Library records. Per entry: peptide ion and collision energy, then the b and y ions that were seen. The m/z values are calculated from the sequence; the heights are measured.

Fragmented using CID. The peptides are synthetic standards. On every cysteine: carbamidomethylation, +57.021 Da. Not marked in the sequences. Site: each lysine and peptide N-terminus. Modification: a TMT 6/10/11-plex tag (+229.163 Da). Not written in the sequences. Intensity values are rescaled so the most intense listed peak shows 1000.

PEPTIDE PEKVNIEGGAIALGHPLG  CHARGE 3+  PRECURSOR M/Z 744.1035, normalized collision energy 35
• 286.1761 — 110 y3,
• 407.2654 — 10 b3++,
• 423.2350 — 10 y4,
• 456.2656 — 40 b2,
• 480.2565 — 20 y5,
• 513.8210 — 60 b5++,
• 546.2958 — 30 y12++,
• 570.3631 — 80 b6++,
• 593.3406 — 30 y6,
• 602.8379 — 10 y13++,
• 634.8843 — 170 b7++,
• 659.8593 — 30 y14++,
• 663.3951 — 60 b8++,
• 664.3777 — 40 y7,
• 691.9058 — 60 b9++,
• 709.3936 — 150 y15++,
• 727.4244 — 320 b10++,
• 777.4617 — 10 y8,
• 783.9664 — 510 b11++,
• 813.5234 — 10 b3,
• 819.4850 — 700 b12++,
• 848.4988 — 10 y9,
• 876.0270 — 400 b13++,
• 888.0225 — 40 y16++,
• 904.5377 — 1000 b14++,
• 905.5203 — 300 y10,
• 912.5919 — 20 b4,
• 952.5438 — 30 y17++,
• 962.5418 — 40 y11,
• 973.0672 — 480 b15++,
• 1026.6348 — 10 b5,
• 1091.5844 — 20 y12,
• 1139.7189 — 10 b6,
• 1268.7615 — 10 b7

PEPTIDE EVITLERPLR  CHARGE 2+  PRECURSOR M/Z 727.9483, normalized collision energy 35
• 288.2030 — 20 y2,
• 359.2128 — 390 b1,
• 385.2558 — 430 y3,
• 442.7693 — 10 y7++,
• 458.2812 — 350 b2,
• 499.3113 — 90 y8++,
• 535.8240 — 470 b7++,
• 541.3569 — 580 y4,
• 548.8455 — 540 y9++,
• 571.3653 — 310 b3,
• 584.3504 — 50 b8++,
• 640.8924 — 320 b9++,
• 670.3995 — 110 y5,
• 672.4130 — 230 b4,
• 783.4835 — 60 y6,
• 785.4970 — 230 b5,
• 884.5312 — 170 y7,
• 914.5396 — 1000 b6,
• 997.6153 — 150 y8,
• 1070.6407 — 250 b7,
• 1096.6837 — 190 y9,
• 1280.7776 — 270 b9

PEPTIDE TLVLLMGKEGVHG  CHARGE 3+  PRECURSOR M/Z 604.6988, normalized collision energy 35
• 213.0982 — 230 y2,
• 312.1666 — 20 y3,
• 331.2179 — 30 b1,
• 369.1881 — 60 y4,
• 428.2479 — 20 y6++,
• 444.3019 — 150 b2,
• 456.7587 — 90 y7++,
• 498.2307 — 50 y5,
• 522.2789 — 150 y8++,
• 543.3704 — 150 b3,
• 578.8209 — 270 y9++,
• 635.3630 — 20 y10++,
• 656.4544 — 180 b4,
• 657.9328 — 230 b8++,
• 684.8972 — 40 y11++,
• 722.4541 — 460 b9++,
• 741.4392 — 80 y12++,
• 750.9648 — 840 b10++,
• 769.5385 — 230 b5,
• 800.4990 — 1000 b11++,
• 855.4886 — 10 y6,
• 900.5790 — 50 b6,
• 912.5101 — 80 y7,
• 957.6005 — 30 b7,
• 1043.5505 — 30 y8,
• 1269.7186 — 10 y10

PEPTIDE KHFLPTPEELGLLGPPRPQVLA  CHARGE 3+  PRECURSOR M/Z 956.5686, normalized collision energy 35
• 362.7471 — 50 b2++,
• 430.2660 — 30 y4,
• 436.2813 — 90 b3++,
• 439.2664 — 20 y8++,
• 492.8234 — 250 b4++,
• 524.3191 — 10 y10++,
• 527.3188 — 40 y5,
• 541.3498 — 30 b5++,
• 580.8611 — 10 y11++,
• 587.4281 — 70 b1,
• 591.8736 — 120 b6++,
• 640.4000 — 20 b7++,
• 665.9139 — 20 y13++,
• 683.4199 — 60 y6,
• 704.9213 — 120 b8++,
• 724.4870 — 100 b2,
• 730.4352 — 20 y14++,
• 769.4426 — 430 b9++,
• 780.4727 — 70 y7,
• 794.9565 — 50 y15++,
• 825.9846 — 330 b10++,
• 843.4828 — 140 y16++,
• 854.4954 — 990 b11++,
• 871.5554 — 170 b3,
• 877.5254 — 850 y8,
• 894.0067 — 70 y17++,
• 911.0374 — 590 b12++,
• 934.5469 — 1000 y9,
• 942.5331 — 60 y18++,
• 967.5794 — 230 b13++,
• 984.6395 — 330 b4,
• 996.0901 — 750 b14++,
• 999.0751 — 50 y19++,
• 1044.6166 — 50 b15++,
• 1047.6310 — 350 y10,
• 1081.6923 — 20 b5,
• 1093.1429 — 30 b16++,
• 1141.1388 — 30 y21++,
• 1160.7150 — 80 y11,
• 1171.1935 — 110 b17++,
• 1182.7400 — 100 b6,
• 1217.7365 — 200 y12,
• 1219.7198 — 90 b18++,
• 1279.7927 — 10 b7,
• 1283.7491 — 20 b19++,
• 1330.8206 — 50 y13,
• 1333.2833 — 50 b20++,
• 1389.8253 — 10 b21++,
• 1408.8353 — 10 b8,
• 1459.8632 — 30 y14,
• 1685.9585 — 70 y16,
• 1787.0061 — 10 y17,
• 1884.0590 — 70 y18

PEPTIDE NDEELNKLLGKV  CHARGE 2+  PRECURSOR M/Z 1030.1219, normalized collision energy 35
• 344.2131 — 111 b1,
• 459.2401 — 389 b2,
• 475.3441 — 56 y2,
• 532.3656 — 278 y3,
• 588.2827 — 56 b3,
• 645.4497 — 167 y4,
• 651.3587 — 56 b7++,
• 671.9630 — 222 y8++,
• 707.9008 — 111 b8++,
• 717.3253 — 167 b4,
• 736.4843 — 167 y9++,
• 758.5338 — 167 y5,
• 764.4427 — 56 b9++,
• 792.9535 — 111 b10++,
• 801.0056 — 778 y10++,
• 830.4093 — 111 b5,
• 858.5190 — 56 y11++,
• 944.4523 — 167 b6,
• 971.5825 — 1000 b11++,
• 1115.7916 — 111 y6,
• 1229.8346 — 111 y7,
• 1301.7102 — 167 b7,
• 1342.9186 — 56 y8,
• 1414.7942 — 167 b8,
• 1527.8783 — 222 b9,
• 1584.8998 — 56 b10,
• 1601.0038 — 111 y10

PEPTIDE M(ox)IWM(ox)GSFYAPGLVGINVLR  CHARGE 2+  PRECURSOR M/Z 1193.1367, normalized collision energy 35
• 377.2056 — 61 b1,
• 490.2897 — 61 b2,
• 501.3144 — 61 y4,
• 614.3984 — 61 y5,
• 671.4199 — 212 y6,
• 676.3690 — 61 b3,
• 770.4883 — 91 y7,
• 823.4044 — 61 b4,
• 883.5724 — 61 y8,
• 940.5938 — 61 y9,
• 967.4579 — 30 b6,
• 1005.0375 — 61 y18++,
• 1037.6466 — 1000 y10,
• 1108.6837 — 333 y11,
• 1114.5262 — 151 b7,
• 1271.7471 — 212 y12,
• 1277.5896 — 121 b8,
• 1348.6267 — 273 b9,
• 1418.8154 — 121 y13,
• 1505.8475 — 61 y14,
• 1562.8689 — 242 y15,
• 1709.9043 — 61 y16,
• 1714.8534 — 30 b13,
• 1895.9836 — 61 y17

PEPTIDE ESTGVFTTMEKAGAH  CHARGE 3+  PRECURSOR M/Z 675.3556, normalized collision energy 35
• 284.1353 — 20 y3,
• 355.1725 — 30 y4,
• 356.7188 — 30 y5++,
• 421.2401 — 10 y6++,
• 446.2448 — 10 b2,
• 486.7603 — 40 y7++,
• 537.2842 — 30 y8++,
• 587.8080 — 30 y9++,
• 604.3140 — 50 b4,
• 661.3422 — 40 y10++,
• 703.3824 — 130 b5,
• 712.4304 — 50 y5,
• 789.9110 — 10 y13++,
• 833.4270 — 20 y14++,
• 835.4472 — 260 b11++,
• 841.4730 — 70 y6,
• 850.4508 — 70 b6,
• 870.9658 — 230 b12++,
• 899.4765 — 150 b13++,
• 934.9951 — 1000 b14++,
• 951.4985 — 30 b7,
• 972.5134 — 40 y7,
• 1052.5461 — 10 b8,
• 1073.5610 — 20 y8,
• 1312.6293 — 10 b10

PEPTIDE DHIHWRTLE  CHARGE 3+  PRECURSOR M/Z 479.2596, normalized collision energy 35
• 148.0604 — 20 y1,
• 241.6317 — 30 b2++,
• 298.1737 — 20 b3++,
• 345.1971 — 340 b1,
• 352.6899 — 190 y5++,
• 362.1922 — 20 y3,
• 366.7032 — 150 b4++,
• 421.2194 — 1000 y6++,
• 459.7428 — 70 b5++,
• 482.2561 — 100 b2,
• 518.2933 — 90 y4,
• 537.7934 — 30 b6++,
• 546.2909 — 330 y8++,
• 588.3172 — 50 b7++,
• 595.3401 — 470 b3,
• 644.8593 — 170 b8++,
• 704.3726 — 530 y5,
• 841.4315 — 200 y6

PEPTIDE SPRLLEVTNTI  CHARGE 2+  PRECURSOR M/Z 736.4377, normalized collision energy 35
• 233.1496 — 40 y2,
• 317.2022 — 190 b1,
• 347.1925 — 20 y3,
• 398.7657 — 70 b5++,
• 448.2402 — 30 y4,
• 463.2870 — 540 b6++,
• 512.8213 — 270 b7++,
• 529.8138 — 40 y9++,
• 547.3086 — 20 y5,
• 563.3451 — 280 b8++,
• 570.3561 — 100 b3,
• 578.3402 — 10 y10++,
• 620.3666 — 950 b9++,
• 670.8904 — 1000 b10++,
• 676.3512 — 30 y6,
• 683.4402 — 70 b4,
• 796.5242 — 110 b5,
• 925.5668 — 300 b6,
• 1024.6353 — 340 b7,
• 1058.6205 — 10 y9,
• 1125.6830 — 180 b8,
• 1155.6732 — 300 y10,
• 1239.7258 — 160 b9,
• 1340.7736 — 20 b10